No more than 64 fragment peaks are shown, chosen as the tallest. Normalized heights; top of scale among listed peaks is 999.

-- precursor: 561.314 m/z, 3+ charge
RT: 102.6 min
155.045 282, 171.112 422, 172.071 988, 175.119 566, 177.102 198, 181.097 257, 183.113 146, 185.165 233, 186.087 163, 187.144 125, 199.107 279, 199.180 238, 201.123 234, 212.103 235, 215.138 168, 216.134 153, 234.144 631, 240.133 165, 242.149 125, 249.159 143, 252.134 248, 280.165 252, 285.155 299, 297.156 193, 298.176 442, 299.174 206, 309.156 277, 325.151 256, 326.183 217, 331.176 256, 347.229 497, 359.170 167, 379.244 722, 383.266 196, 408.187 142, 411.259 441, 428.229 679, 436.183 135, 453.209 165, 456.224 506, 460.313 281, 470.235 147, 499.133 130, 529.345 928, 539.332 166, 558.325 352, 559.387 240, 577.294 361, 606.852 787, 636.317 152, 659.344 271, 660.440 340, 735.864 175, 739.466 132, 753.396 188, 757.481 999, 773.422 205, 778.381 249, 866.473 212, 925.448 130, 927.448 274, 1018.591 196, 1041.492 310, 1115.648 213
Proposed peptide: GNLGQPPGGFPTVILSK [secure, 99%]
Modifications: none
Chemical formula: C77H124N20O22
Theoretical neutral mass: 1680.9199 Da
Cleavages seen: 10 of 16
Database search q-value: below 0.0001
Source protein: Pyruvate carboxylase (pyc, Q5LU87)
Protein's organism: Ruegeria pomeroyi
Precursor neutral mass: 1680.920 Da
Stretches of unproven order: G1-N2, G4-Q5, P11-V13, S16-K17
Marked peaks:
234.14  y2
347.23  y3
460.31  y4
757.48  y7
379.24  y7 2+
1018.59  y10
1115.65  y11
558.33  y11 2+
606.85  y12 2+
172.07  b2
285.16  b3
470.24  b5
778.38  b9
925.45  b10
216.13  y2-H2O
739.47  y7-H2O
155.05  b2-NH3
325.15  b4-NH3
453.21  b5-NH3
171.11  internal LG
181.10  internal PT-H2O
183.11  internal TV-H2O
186.09  internal GQ
199.11  internal PT
201.12  internal TV
212.10  internal PGG
252.13  internal PPG
280.17  internal PTV-H2O
298.18  internal PTV
309.16  internal PPGG
359.17  internal PGGF
411.26  internal PTVI
456.22  internal PPGGF

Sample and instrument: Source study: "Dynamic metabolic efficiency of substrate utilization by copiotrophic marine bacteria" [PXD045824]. The study's record names Alteromonas macleodii and Ruegeria pomeroyi DSS-3. Conditions of this sample: strain: DSS-3; material: cells; medium: acetate. Protein cleavage by trypsin. Which instrument? Orbitrap Fusion.